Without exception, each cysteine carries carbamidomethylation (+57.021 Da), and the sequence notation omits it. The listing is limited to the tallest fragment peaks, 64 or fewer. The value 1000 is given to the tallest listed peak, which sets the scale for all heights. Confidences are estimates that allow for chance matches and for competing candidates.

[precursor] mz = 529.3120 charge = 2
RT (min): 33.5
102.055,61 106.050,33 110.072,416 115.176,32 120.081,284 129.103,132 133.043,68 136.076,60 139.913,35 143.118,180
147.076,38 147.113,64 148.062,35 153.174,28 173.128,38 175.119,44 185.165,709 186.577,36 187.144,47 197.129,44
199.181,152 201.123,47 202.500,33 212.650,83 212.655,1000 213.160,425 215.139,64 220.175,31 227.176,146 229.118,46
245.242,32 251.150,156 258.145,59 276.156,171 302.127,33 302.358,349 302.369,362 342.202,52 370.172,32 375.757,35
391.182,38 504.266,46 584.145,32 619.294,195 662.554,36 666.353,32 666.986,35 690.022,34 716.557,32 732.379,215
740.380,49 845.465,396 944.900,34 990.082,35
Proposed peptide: VIIIDIDEK
Reliability: almost certain
Elemental formula: C48H84N10O16
Explained intensity: 37%
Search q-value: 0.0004
Order taken from the database: V1-I2
Interpreted peaks:
102.055,61 [immonium E] 106.050,33 [unknown] 110.072,416 [unknown] 115.176,32 [unknown] 120.081,284 [unknown] 129.103,132 [y1-H2O] 133.043,68 [unknown] 136.076,60 [unknown] 139.913,35 [unknown] 143.118,180 [unknown]
147.076,38 [unknown] 147.113,64 [y1] 148.062,35 [unknown] 153.174,28 [unknown] 173.128,38 [unknown] 175.119,44 [unknown] 185.165,709 [a2] 186.577,36 [unknown] 187.144,47 [unknown] 197.129,44 [unknown]
199.181,152 [unknown] 201.123,47 [unknown] 202.500,33 [unknown] 212.650,83 [unknown] 212.655,1000 [unknown] 213.160,425 [b2] 215.139,64 [unknown] 220.175,31 [unknown] 227.176,146 [unknown] 229.118,46 [unknown]
245.242,32 [unknown] 251.150,156 [unknown] 258.145,59 [y2-H2O] 276.156,171 [y2] 302.127,33 [unknown] 302.358,349 [unknown] 302.369,362 [unknown] 342.202,52 [int. IID] 370.172,32 [unknown] 375.757,35 [unknown]
391.182,38 [y3] 504.266,46 [y4] 584.145,32 [unknown] 619.294,195 [y5] 662.554,36 [unknown] 666.353,32 [unknown] 666.986,35 [unknown] 690.022,34 [unknown] 716.557,32 [unknown] 732.379,215 [y6]
740.380,49 [unknown] 845.465,396 [y7] 944.900,34 [unknown] 990.082,35 [unknown]

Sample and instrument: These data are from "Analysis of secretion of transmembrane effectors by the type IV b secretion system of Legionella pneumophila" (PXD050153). Species: Legionella pneumophila. Digestion: trypsin. Acquired on Q Exactive with HCD.